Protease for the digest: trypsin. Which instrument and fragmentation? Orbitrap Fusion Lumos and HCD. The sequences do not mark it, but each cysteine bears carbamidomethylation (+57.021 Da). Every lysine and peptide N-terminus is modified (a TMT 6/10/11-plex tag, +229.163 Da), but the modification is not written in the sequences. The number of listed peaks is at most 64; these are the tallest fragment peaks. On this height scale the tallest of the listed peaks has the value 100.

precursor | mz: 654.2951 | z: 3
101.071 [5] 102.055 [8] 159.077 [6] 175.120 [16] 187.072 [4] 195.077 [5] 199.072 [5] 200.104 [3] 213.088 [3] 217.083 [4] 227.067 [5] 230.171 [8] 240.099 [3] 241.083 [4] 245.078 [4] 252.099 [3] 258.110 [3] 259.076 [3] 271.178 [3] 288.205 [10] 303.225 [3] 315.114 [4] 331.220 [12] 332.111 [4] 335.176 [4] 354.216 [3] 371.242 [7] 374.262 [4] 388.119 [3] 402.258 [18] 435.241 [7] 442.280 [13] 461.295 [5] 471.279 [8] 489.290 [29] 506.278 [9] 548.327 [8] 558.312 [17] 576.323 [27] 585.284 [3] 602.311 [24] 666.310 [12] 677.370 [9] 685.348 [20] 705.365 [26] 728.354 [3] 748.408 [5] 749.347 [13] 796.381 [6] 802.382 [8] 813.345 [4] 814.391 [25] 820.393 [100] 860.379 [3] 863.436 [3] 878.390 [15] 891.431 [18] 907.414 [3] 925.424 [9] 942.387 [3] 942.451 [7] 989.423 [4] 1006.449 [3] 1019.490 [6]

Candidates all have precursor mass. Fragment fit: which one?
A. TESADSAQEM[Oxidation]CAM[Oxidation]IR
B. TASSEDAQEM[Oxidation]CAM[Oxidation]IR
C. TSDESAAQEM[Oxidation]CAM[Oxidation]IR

B, i.e. TASSEDAQEM[Oxidation]CAM[Oxidation]IR. b and y ions matched in the spectrum: 11 for A, 15 for B and 12 for C.

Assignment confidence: 99%
Assigned peaks:
- 101.07: imm Q
- 102.06: imm E
- 159.08: int AS
- 175.12: y1
- 187.07: int DA
- 199.07: int SE-H2O
- 200.10: int AQ
- 217.08: int SE
- 227.07: int ED-H2O
- 230.17: cleaved tag
- 240.10: int QE-H2O
- 245.08: int ED
- 258.11: int QE
- 271.18: y2-NH3
- 288.21: y2
- 303.23: a1
- 331.22: b1
- 332.11: int SED
- 371.24: y3-CH4SO
- 374.26: a2
- 402.26: b2
- 435.24: y3
- 442.28: y4-CH4SO
- 461.30: a3
- 471.28: b3-H2O
- 489.29: b3
- 506.28: y4
- 548.33: a4
- 558.31: b4-H2O
- 576.32: b4
- 602.31: y5-CH4SO
- 666.31: y5
- 677.37: a5
- 705.37: b5
- 749.35: y6-CH4SO
- 802.38: b6-H2O
- 813.35: y6
- 820.39: b6
- 863.44: a7
- 878.39: y7-CH4SO
- 891.43: b7
- 942.39: y7
- 1006.45: y8-CH4SO
- 1019.49: b8